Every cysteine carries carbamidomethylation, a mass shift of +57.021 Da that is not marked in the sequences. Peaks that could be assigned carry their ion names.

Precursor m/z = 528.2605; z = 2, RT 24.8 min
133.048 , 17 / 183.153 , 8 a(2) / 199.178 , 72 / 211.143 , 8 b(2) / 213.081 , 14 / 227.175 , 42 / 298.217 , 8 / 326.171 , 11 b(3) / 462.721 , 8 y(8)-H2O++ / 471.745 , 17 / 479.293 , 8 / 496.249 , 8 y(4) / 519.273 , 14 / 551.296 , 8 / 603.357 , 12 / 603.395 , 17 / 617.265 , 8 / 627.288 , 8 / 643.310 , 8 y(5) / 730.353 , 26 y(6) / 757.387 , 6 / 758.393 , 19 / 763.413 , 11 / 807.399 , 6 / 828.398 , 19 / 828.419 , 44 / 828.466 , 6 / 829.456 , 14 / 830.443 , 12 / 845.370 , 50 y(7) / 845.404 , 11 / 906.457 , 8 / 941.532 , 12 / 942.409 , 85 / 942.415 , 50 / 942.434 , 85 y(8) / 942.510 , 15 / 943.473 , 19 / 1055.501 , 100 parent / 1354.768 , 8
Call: IPDSFSSFR - 0.99
Calculated monoisotopic mass: 1054.5084 Da
Mass error: -1.8 ppm
Cleavages seen: 5 of 8
Observed mass: 1054.506 Da

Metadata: The sample material stems from Opisthorchis viverrini. The study characterises the proteome of purified 120k extracellular vesicles secreted by adult Opisthorchis viverrini liver flukes. The vesicles were split by sequential extraction into surface peptides released by trypsin shaving, intravesicular cargo proteins and membrane proteins. Cargo and membrane proteins were each run on a gel and cut into five slices. The sample: material: 120k extracellular vesicles from adult worm excretory/secretory products; medium: RPMI 1640 with 1% glucose; extract: intravesicular cargo proteins (sonication release); fraction: gel slice 4. Proteolytic enzyme: trypsin. Mass spectrometer: TripleTOF 6600.